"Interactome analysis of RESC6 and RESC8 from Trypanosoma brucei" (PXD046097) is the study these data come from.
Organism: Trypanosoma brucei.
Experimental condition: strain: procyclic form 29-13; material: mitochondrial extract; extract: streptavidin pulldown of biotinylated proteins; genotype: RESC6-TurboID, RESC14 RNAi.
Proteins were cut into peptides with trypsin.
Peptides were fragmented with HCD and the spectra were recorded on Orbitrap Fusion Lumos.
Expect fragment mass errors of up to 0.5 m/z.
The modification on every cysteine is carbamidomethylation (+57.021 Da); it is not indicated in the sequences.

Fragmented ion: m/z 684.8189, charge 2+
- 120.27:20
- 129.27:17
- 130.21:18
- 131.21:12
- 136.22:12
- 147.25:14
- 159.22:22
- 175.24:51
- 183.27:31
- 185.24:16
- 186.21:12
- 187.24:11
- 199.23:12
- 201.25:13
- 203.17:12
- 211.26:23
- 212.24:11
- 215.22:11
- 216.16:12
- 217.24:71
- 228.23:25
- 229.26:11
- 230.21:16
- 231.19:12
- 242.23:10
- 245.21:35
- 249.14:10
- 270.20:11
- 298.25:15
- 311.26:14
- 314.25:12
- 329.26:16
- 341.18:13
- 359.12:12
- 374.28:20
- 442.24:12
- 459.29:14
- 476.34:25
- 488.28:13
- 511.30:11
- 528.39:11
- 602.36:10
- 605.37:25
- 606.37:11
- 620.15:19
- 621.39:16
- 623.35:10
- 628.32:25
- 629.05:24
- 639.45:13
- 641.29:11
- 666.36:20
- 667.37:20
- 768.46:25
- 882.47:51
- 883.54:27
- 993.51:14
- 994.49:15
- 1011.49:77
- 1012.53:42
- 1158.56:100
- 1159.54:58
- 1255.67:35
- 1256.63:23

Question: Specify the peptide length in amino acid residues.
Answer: Its length is 10 residues.

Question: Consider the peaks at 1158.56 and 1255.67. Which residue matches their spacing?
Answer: The separation is 97.11, consistent with proline (P) at residue mass 97.05.

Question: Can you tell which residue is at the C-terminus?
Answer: The residue is arginine (R).

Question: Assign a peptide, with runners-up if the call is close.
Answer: IPFENYEWDR 99%

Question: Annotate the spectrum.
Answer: {"imm F": 120.27, "imm Y": 136.22, "imm W": 159.22, "y1": 175.24, "a2": 183.27, "b2": 211.26, "y3-NH3 or a4": 459.29, "y3": 476.34, "y4": 605.37, "y4 13C": 606.37, "y9 2+": 628.32, "y5": 768.46, "y6": 882.47, "y6 13C": 883.54, "y7-H2O": 993.51, "y7-NH3": 994.49, "y7": 1011.49, "y7 13C": 1012.53, "y8": 1158.56, "y8 13C": 1159.54, "y9": 1255.67, "y9 13C": 1256.63}